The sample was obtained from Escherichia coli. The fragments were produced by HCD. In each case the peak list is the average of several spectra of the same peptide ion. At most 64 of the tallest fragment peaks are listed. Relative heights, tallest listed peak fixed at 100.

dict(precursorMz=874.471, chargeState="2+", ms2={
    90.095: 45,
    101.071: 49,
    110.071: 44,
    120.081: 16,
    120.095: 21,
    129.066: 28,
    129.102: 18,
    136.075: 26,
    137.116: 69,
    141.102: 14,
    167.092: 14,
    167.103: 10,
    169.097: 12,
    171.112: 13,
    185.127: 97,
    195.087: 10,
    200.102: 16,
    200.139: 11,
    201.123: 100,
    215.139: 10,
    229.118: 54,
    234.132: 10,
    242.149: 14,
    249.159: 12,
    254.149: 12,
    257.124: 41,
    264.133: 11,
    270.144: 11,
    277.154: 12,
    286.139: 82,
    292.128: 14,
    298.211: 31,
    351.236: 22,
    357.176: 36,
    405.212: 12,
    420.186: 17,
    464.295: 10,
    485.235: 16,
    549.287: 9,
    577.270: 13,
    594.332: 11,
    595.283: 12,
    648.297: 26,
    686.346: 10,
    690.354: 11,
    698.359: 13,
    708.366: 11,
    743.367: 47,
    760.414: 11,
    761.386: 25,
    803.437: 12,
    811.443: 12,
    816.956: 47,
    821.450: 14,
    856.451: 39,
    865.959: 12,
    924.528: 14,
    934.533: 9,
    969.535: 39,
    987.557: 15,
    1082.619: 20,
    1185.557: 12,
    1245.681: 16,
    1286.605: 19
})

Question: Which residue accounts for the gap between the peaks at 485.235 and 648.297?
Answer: It works out to 163.062, which fits tyrosine (Y) (residue mass 163.063).

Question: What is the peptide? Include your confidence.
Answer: DIGAQYIIIGHSER(+10.01)R(+10.01) [firm]

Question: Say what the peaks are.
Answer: y1 185.13, y2 351.24, y13^2 760.41, y14^2 816.96, b2 229.12, b3 286.14, b4 357.18, b5 485.24, b6 648.30, b7 761.39, b9 987.56, b7-H2O 743.37, b8-H2O 856.45, b9-H2O 969.54, b13-H2O^2 690.35, a2 201.12, prec-NH3^2 865.96, internal GA 129.07, internal GH-CO 167.09, internal IG 171.11, internal GH 195.09, internal AQ 200.10, internal IGA 242.15, internal YI-CO 249.16, internal GAQ 257.12, internal QY-CO 264.13, internal YI 277.15, internal QY 292.13, internal QYI 405.21, internal GAQY 420.19, Imm-Q 101.07, Imm-H 110.07, Imm-Y 136.08